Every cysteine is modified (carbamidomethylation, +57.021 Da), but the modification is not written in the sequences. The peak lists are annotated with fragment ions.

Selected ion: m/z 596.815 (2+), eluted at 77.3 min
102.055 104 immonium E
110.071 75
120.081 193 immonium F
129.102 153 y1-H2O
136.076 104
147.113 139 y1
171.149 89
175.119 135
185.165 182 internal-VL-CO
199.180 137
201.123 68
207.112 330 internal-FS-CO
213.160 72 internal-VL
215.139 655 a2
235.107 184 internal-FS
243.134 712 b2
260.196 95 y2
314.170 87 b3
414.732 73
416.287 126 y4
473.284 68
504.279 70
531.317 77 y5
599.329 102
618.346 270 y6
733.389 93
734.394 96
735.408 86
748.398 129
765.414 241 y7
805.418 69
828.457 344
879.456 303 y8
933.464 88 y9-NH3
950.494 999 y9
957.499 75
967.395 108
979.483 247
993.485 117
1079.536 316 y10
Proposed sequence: IEANFSN(deam)GVLK
Confidence: 99%
Matched intensity: 70%
Bonds covered: 9 of 10
Source protein: Small heat shock protein (hspF, Q1MI33)
Observed mass: 1191.615 Da
Residues the ladder does not order: G8-V9

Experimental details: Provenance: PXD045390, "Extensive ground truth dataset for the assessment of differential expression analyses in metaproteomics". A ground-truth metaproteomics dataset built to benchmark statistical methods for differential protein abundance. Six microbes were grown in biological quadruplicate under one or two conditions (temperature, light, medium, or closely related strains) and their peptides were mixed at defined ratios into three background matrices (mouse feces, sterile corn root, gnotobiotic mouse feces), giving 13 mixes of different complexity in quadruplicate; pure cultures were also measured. Proteins were digested with trypsin. Instrument: Orbitrap Exploris 480; fragmentation: HCD.